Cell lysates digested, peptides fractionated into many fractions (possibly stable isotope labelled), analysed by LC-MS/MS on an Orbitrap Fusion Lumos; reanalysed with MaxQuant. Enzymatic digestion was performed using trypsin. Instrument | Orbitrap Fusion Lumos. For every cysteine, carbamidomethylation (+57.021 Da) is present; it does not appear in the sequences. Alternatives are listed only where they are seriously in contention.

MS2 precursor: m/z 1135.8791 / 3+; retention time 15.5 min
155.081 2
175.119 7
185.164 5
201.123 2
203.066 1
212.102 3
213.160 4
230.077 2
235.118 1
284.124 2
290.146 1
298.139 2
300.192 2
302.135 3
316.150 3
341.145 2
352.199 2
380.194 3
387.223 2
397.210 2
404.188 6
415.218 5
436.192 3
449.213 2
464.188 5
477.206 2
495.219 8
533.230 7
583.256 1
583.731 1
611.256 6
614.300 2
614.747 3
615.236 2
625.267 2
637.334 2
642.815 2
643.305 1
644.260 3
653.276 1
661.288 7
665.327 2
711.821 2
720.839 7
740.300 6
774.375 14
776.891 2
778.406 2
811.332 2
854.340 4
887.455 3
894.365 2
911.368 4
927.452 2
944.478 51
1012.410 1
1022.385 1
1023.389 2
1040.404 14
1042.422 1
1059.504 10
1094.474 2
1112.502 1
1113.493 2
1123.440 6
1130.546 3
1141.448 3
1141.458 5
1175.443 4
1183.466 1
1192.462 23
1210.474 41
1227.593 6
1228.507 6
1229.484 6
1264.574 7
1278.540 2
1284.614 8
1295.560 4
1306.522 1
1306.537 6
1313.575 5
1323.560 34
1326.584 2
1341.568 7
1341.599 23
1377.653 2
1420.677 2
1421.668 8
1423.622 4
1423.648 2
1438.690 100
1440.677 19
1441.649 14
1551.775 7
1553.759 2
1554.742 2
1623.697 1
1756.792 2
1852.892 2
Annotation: 175.119 [y1 +R]; 290.146 [y2 +D]; 404.188 [y3 +N]; 533.230 [y4 +E]; 661.288 [y5 +Q]; 774.375 [y6 +L]; 887.455 [y7 +L]; 944.478 [y8 +G]; 1059.504 [y9 +D]; 1130.546 [y10 +A]; 1227.593 [y11 +P]; 614.300 [y11++]; 1284.614 [y12 +G]; 642.815 [y12++]; 1438.690 [y14 +PG]; 1551.775 [y15 +L]; 1852.892 [y18 +SDV]; 230.077 [b2 +DN]; 464.188 [b4 +PH]; 611.256 [b5 +F]; 740.300 [b6 +E]; 854.340 [b7 +N]; 911.368 [b8 +G]; 1040.404 [b9 +E]; 1141.458 [b10 +T]; 614.747 [b11++ +S]; 1341.568 [b12 +I]; 644.260 [y5-NH3]; 927.452 [y8-NH3]; 1420.677 [y14-H2O]; 1421.668 [y14-NH3]; 1022.385 [b9-H2O]; 1123.440 [b10-H2O]; 1210.474 [b11-H2O]; 1323.560 [b12-H2O]; 1423.622 [b13-NH3]; 711.821 [b13-H2O++]; 436.192 [a4]; 1012.410 [a9]; 1313.575 [a12]; 155.081 [int. PG]; 185.164 [int. IV-CO]; 201.123 [int. SI]; 203.066 [int. SD]; 212.102 [int. NP]; 213.160 [int. IV]; 235.118 [int. PH]; 284.124 [int. PAD]; 298.139 [int. ISD-H2O]; 300.192 [int. SIV]; 302.135 [int. SDV]; 316.150 [int. ISD]; 341.145 [int. GPAD]; 380.194 [int. PGGPA]; 415.218 [int. VISD]; 495.219 [int. PGGPAD]; 625.267 [int. PHFEN]; 1023.389 [b9-H2O 13C]
Peptide matches:
1. DNPHFENGETSIVISDVLPGGPADGLLQENDR 99%
Modified residues: none | Molecular formula: C145H225N41O54 | Precursor error: +1.0 ppm | Share of listed intensity explained: 72% | Backbone bonds with an ion: 25 of 31 | Order not fixed by the main ion series: D1-N2, P3-H4, V13-I14, S15-V17, P19-G20